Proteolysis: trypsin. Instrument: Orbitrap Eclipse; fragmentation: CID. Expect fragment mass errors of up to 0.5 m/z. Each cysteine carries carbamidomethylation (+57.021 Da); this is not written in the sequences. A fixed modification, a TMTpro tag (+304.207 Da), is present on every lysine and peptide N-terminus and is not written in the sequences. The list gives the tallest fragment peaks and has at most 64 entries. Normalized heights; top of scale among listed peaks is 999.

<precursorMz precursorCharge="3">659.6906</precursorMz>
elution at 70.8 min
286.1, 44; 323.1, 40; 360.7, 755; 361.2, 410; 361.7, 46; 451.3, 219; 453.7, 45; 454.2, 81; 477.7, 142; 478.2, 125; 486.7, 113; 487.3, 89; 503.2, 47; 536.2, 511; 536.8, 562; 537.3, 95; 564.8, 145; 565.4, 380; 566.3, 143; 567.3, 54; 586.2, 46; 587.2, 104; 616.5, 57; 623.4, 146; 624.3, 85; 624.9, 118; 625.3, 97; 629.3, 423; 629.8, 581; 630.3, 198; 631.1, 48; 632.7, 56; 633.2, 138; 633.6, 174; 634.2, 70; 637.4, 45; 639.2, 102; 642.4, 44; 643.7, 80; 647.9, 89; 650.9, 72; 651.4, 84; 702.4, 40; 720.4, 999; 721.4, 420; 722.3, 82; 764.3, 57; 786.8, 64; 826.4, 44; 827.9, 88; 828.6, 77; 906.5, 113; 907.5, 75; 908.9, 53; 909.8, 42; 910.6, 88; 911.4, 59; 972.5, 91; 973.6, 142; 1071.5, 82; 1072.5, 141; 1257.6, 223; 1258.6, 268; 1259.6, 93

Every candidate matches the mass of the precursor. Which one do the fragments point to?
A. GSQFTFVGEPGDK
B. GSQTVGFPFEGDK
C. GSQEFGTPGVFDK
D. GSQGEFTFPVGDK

GSQFTFVGEPGDK, labeled A. Matching the b and y ions to the spectrum gives 11 for A, 3 for B, 3 for C and 7 for D.

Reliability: secure
Ion assignments: 451.3 y1, 566.3 y2, 623.4 y3, 720.4 y4, 360.7 y4(2+), 906.5 y6, 454.2 y6(2+), 503.2 y7(2+), 972.5 b6, 486.7 b6(2+), 1071.5 b7, 536.8 b7(2+), 564.8 b8(2+), 1257.6 b9, 629.8 b9(2+), 702.4 y4-H2O, 477.7 b6-H2O(2+), 567.3 y2+i, 721.4 y4+i, 907.5 y6+i